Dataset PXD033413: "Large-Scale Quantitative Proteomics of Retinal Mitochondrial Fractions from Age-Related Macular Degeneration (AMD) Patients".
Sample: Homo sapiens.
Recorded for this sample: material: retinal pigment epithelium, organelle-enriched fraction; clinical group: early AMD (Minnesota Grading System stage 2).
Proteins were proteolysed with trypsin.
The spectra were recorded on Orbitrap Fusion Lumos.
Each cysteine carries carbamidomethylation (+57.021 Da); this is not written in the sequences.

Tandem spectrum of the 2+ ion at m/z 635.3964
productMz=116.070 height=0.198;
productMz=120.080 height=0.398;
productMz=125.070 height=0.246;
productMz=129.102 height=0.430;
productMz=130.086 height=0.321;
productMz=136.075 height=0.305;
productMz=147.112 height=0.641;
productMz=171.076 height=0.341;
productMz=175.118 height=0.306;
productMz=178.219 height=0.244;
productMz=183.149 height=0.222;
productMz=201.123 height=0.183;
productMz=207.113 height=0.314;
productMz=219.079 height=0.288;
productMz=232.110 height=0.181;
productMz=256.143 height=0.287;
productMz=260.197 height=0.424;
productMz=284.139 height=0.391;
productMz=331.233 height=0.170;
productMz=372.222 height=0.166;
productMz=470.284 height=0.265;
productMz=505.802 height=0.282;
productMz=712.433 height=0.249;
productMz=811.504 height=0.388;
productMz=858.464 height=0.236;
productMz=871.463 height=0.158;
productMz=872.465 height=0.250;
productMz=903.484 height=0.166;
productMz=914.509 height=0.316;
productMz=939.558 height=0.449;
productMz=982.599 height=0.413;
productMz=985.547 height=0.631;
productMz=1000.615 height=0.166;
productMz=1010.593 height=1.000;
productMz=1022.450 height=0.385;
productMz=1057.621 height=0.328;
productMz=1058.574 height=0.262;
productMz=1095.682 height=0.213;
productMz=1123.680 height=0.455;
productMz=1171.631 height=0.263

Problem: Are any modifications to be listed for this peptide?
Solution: Modifications to report: none.

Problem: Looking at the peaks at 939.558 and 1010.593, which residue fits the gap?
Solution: Here the gap is 71.035, a match for alanine (A) with its residue mass of 71.037.

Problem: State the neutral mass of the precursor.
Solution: Multiplying (m/z − 1.00728) by 2 gives a neutral mass of 1268.778 Da.

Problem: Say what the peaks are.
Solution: y1-H2O at 129.102 | y1-NH3 at 130.086 | y1 at 147.112 | int(VT) at 201.123 | y2 at 260.197 | y3 at 331.233 | b8 2+ at 470.284 | b9 2+ at 505.802 | b6 at 712.433 | b7 at 811.504 | b8 at 939.558 | y9-H2O at 982.599 | b9 at 1010.593 | a10 at 1095.682 | b10 at 1123.680

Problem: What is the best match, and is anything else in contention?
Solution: LRLEVTVQALK [near certain, 99%]

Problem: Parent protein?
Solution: Myosin-14 (MYH14, Q7Z406), residues 1580 to 1590.

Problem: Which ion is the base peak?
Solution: Ion b9 is the peak at m/z 1010.593: the first 9 residues (LRLEVTVQA), charge 1+.

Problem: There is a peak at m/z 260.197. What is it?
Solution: For m/z 260.197, the assignment is y2: the last 2 residues (LK), charge 1+.

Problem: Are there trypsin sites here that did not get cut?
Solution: 1 skipped, after R2.